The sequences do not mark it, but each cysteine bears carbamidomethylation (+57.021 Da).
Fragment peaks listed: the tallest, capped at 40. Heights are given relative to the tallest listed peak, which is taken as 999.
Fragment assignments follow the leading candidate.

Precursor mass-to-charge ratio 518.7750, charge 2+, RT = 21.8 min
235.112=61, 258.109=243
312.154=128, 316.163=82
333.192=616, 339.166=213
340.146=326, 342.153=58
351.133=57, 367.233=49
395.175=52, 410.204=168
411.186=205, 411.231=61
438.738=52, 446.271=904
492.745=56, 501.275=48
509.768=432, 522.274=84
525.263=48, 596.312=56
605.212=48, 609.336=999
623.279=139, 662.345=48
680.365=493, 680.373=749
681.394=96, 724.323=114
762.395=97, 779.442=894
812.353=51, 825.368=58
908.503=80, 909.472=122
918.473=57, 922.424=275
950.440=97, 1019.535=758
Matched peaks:
333.19	y3
446.27	y4
609.34	y5
680.37	y6
779.44	y7
258.11	b2
316.16	y3-NH3
339.17	b3-H2O
410.20	b4-H2O
411.19	b4-NH3
509.77	precursor-H2O^2+
Putative peptide: QEVAYLTGR [99%]
Modified residues: none
Elemental formula: C45H73N13O15
Share of listed intensity explained: 60%
Bond coverage: 5 of 8
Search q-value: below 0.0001
Protein match: Dehydratase, IlvD/Edd family (BruAb2_0293, Q579F7)
Precursor neutral mass: 1035.535 Da
Order not fixed by the main ion series: Q1-E2, T7-R9

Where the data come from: Sample organism: Brucella abortus. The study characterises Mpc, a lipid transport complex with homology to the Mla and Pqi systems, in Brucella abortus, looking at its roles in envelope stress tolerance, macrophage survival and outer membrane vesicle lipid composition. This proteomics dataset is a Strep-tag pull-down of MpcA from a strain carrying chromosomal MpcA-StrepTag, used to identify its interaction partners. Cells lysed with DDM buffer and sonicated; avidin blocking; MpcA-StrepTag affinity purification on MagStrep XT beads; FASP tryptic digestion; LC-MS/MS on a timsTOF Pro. Protein digestion was performed with trypsin. Tandem mass spectra were obtained on timsTOF Pro.